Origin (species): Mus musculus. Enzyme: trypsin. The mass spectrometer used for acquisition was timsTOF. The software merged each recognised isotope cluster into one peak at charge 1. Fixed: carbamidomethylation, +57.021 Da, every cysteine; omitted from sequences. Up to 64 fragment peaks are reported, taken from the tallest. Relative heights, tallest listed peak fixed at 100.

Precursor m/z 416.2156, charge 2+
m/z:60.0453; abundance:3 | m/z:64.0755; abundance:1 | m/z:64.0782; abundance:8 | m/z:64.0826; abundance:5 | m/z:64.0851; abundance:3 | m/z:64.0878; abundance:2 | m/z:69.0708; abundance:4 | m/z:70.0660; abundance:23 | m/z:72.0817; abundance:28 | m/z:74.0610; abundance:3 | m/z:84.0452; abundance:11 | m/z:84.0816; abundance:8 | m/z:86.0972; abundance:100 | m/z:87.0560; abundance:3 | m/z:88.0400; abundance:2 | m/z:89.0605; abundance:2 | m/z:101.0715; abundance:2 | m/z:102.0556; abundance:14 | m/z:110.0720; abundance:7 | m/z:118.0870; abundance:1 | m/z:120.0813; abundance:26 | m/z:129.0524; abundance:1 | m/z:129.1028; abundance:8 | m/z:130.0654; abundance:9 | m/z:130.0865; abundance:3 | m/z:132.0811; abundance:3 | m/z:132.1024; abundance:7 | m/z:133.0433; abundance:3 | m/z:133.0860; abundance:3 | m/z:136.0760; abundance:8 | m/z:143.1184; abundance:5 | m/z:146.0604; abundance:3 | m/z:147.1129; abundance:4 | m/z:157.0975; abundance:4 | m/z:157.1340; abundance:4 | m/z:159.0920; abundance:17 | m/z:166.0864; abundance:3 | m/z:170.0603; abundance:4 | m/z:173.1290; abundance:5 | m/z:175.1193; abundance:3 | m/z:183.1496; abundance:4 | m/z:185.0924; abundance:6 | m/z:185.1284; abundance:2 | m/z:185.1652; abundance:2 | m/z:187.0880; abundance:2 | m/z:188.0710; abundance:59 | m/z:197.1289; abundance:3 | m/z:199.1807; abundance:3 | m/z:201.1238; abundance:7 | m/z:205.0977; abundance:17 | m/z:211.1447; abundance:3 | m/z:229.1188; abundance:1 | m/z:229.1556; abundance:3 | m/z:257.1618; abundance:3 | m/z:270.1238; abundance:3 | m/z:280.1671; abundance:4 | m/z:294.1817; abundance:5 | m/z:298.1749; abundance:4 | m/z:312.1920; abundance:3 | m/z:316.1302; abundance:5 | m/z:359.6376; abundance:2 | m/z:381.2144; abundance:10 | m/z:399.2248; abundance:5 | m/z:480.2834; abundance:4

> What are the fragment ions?
y(1) at 205.0977, b(2) at 185.0924, b(3) at 298.1749, b(4) at 399.2248, y(1)-H2O at 187.0880, y(2)-H2O at 316.1302, b(3)-H2O at 280.1671, b(4)-H2O at 381.2144, b(5)-H2O at 480.2834, a(1) at 60.0453, a(2) at 157.0975, int(TV-CO) at 173.1290, int(PI-CO) at 183.1496, int(TV) at 201.1238, int(PI) at 211.1447, int(VE) at 229.1188, int(PIT-H2O) at 294.1817, int(PIT) at 312.1920, imm P at 70.0660, imm V at 72.0817, imm T at 74.0610, imm E-H2O at 84.0452, imm L/I at 86.0972, imm E at 102.0556, imm W at 159.0920

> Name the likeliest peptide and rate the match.
SPITVEW (confidence 0.85)

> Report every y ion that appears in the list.
y1.

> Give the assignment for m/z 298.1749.
The signal at m/z 298.1749 is annotated b(3): the first 3 residues (SPI), charge 1+.

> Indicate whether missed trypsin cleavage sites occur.
None.

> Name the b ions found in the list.
b2, b3 and b4.